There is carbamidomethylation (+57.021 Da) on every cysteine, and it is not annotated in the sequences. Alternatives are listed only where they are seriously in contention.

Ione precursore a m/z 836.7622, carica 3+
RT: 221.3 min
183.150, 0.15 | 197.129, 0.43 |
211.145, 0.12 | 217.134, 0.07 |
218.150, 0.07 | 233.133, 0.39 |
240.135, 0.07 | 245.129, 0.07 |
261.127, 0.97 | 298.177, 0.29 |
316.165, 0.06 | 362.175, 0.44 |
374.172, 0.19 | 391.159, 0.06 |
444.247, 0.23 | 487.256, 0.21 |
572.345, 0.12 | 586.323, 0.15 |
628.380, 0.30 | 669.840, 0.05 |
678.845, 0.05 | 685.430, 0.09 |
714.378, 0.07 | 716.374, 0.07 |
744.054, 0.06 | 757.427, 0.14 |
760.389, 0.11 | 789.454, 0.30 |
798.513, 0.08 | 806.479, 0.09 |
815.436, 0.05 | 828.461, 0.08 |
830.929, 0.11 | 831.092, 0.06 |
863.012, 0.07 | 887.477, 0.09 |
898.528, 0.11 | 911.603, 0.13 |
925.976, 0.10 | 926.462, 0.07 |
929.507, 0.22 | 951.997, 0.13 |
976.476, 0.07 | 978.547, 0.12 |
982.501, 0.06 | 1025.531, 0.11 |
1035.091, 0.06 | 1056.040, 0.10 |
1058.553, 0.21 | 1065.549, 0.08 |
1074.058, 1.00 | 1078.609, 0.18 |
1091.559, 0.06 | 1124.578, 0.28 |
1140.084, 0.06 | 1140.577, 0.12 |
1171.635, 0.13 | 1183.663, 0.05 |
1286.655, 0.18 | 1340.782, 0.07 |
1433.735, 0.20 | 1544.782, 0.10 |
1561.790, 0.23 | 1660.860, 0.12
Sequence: M[+15.9949]LTPFELVQFDIETAEPLRDK
Confidence in the match: near certain
Lower-ranked matches: -
Mods: oxidation on M1 | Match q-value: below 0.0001 | Taxon: Mus musculus | Neutral mass: 2507.265 Da | Stretches of unproven order: M1-L2, P17-K21
Assignments: int PL-CO 183.150 | b2-CH4SO 197.129 | int PL 211.145 | int PF-CO 217.134 | a2 233.133 | int PF 245.129 | b2 261.127 | b3-CH4SO 298.177 | b3 362.175 | int PFE 374.172 | int QFD 391.159 | int PFEL 487.256 | y10^2+ 586.323 | y5 628.380 | y18^3+ 716.374 | y6 757.427 | parent-CH4SO^3+ 815.436 | y7 828.461 | y14^2+ 830.929 | parent-NH3^3+ 831.092 | y15^2+ 887.477 | y8 929.507 | y16^2+ 951.997 | y17^2+ 1025.531 | y9 1058.553 | y18-NH3^2+ 1065.549 | y18^2+ 1074.058 | y19^2+ 1124.578 | y10 1171.635 | y11 1286.655 | y12 1433.735 | y13 1561.790 | y14 1660.860
Apparently also in the isolation window: AAPLSLCALTAVDQSVLLLKPEAK [z=3] - y2 218.150 | b3 240.135 | y4 444.247 | y5 572.345 | y6 685.430 | y7 798.513 | y12 1340.782

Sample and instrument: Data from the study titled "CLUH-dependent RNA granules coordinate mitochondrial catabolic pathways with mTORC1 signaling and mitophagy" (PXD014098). Species of origin: Mus musculus. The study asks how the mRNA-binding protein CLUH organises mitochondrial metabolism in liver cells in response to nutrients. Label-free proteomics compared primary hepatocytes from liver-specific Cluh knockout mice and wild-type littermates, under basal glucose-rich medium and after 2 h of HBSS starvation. The proteins were cleaved with trypsin. Spectra were recorded on Q Exactive using HCD fragmentation.